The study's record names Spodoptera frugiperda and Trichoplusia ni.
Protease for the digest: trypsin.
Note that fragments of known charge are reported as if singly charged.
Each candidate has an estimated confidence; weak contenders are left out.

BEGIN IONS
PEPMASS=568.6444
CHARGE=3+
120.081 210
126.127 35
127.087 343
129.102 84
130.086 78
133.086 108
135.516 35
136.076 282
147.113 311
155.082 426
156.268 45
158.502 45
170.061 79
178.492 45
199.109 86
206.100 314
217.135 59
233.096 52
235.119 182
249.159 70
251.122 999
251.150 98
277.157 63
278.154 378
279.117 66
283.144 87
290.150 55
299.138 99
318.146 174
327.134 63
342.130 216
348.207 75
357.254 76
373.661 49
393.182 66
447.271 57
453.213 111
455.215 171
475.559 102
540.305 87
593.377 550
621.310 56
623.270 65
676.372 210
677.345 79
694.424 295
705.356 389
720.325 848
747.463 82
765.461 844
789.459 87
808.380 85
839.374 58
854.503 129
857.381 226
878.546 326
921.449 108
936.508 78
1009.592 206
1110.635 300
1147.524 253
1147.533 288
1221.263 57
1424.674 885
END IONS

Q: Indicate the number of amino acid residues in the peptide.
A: 15 residues long.

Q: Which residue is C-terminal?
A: That is lysine (K).

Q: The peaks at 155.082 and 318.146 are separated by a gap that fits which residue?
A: The spacing of 163.064 matches tyrosine (Y), whose residue mass is 163.063.

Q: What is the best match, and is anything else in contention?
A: GPYYLTMLATPHLVK (99%)

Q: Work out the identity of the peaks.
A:
a2: 127.087
y1-18: 129.102
y1-17: 130.086
imm. Y: 136.076
y1: 147.113
b2: 155.082
a3: 290.150
b3: 318.146
internal-PHLV: 447.271
y5: 593.377
y6: 694.424
y7: 765.461
y8: 878.546
b8-18: 921.449
y9: 1009.592
y10: 1110.635

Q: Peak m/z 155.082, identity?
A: Assignment for m/z 155.082: b2, i.e. the first 2 residues (GP), charge 1+.

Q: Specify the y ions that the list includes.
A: y1, y5, y6, y7, y8, y9 and y10.

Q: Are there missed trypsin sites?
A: There are none.